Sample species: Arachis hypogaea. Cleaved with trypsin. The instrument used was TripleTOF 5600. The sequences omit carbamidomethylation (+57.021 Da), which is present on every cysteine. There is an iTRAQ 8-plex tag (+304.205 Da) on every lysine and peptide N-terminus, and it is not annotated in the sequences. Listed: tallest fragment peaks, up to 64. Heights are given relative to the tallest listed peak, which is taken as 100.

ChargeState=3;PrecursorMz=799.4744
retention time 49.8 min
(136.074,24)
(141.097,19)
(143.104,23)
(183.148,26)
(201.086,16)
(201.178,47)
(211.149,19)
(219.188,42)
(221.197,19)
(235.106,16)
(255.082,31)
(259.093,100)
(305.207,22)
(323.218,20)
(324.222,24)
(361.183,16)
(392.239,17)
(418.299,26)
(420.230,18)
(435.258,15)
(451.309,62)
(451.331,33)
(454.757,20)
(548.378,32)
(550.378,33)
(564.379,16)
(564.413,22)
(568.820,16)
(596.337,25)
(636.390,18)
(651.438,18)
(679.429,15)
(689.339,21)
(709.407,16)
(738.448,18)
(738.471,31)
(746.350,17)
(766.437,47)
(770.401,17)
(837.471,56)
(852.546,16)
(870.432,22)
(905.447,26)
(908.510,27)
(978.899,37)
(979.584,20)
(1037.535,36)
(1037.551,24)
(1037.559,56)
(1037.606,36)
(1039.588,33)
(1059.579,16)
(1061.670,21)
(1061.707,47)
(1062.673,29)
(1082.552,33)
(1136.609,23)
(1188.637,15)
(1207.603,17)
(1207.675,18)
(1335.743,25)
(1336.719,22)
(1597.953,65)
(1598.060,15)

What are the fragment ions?
392.24 b1
451.31 y1
564.41 y2
596.34 b3
651.44 y3
709.41 b4
738.47 y4
766.44 b5
837.47 b6
908.51 b7
1037.56 b8
1061.67 y7
1136.61 b9
1207.68 b10
1335.74 b11

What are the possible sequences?
SFGLGAAEVAQPILSSIK
ID confidence: 99%
Close rivals: none close